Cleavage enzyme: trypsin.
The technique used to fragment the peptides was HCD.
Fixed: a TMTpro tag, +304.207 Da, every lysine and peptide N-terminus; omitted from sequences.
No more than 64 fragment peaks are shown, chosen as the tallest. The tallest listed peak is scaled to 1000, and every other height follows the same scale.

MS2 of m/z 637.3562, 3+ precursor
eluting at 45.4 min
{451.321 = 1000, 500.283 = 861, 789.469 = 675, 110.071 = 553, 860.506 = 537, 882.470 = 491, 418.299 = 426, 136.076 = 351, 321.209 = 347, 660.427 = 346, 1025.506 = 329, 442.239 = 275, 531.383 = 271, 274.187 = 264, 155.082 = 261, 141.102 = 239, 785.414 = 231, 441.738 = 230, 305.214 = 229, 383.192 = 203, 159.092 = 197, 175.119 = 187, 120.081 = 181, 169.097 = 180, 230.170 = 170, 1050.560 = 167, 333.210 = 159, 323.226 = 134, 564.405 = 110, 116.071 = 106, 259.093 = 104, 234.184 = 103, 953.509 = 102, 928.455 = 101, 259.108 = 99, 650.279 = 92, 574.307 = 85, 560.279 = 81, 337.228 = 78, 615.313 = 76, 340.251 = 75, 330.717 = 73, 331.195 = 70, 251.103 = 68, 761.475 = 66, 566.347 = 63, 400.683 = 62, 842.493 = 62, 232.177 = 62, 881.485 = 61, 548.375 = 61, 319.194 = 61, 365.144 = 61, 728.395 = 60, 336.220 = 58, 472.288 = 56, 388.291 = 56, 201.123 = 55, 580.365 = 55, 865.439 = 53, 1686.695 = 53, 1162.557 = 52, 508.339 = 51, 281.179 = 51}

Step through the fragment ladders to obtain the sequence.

Precursor record: m/z 637.3562 | charge 3+ | neutral mass 1909.047 Da.

y ions in order from the C-terminus, measured from water plus a proton (19.018):
y1 175.119: +156.101 = R
y2 274.187: +99.068 = V
y4 500.283: +226.096 = maybe E + P; order not shown
y5 615.313: +115.030 = a gap consistent with D
y6 728.395: +113.082 = L/I
y7 785.414: +57.019 = G
y8 882.470: +97.056 = P
y9 953.509: +71.039 = A
y10 1050.560: +97.051 = P
Step from the final y ion to the whole peptide (MH+): 859.49 = unidentified residues

For the b series, read from the N-terminus and start from a proton (1.007):
b1 418.299: +417.292 = L/I with the terminal +304.21
b2 531.383: +113.084 = L/I
b3 660.427: +129.044 = E
b4 789.469: +129.042 = E
b5 860.506: +71.037 = A

Partial sequence: LLEEAPAPGL[115.030 Da][226.096 Da]VR. Mass does not tell L from I, so L stands for either.

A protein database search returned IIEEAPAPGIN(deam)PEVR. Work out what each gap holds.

The gap of 115.030 is N(deam), calculated 115.027.
The gap of 226.096 is PE, calculated 226.095.
Calculated mass 1909.048 Da; observed 1909.047 Da.

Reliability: 0.99
Interpreted peaks: 141.102 AP-CO internal; 155.082 PG internal; 169.097 AP internal; 175.119 y1; 259.093 EE internal; 274.187 y2; 305.214 intact tag; 383.192 PGIN(deam) internal; 418.299 b1; 441.738 y8++; 500.283 y4; 531.383 b2; 615.313 y5; 660.427 b3; 728.395 y6; 761.475 a4; 785.414 y7; 789.469 b4; 842.493 b5-H2O; 860.506 b5; 865.439 y8-NH3; 882.470 y8; 953.509 y9; 1050.560 y10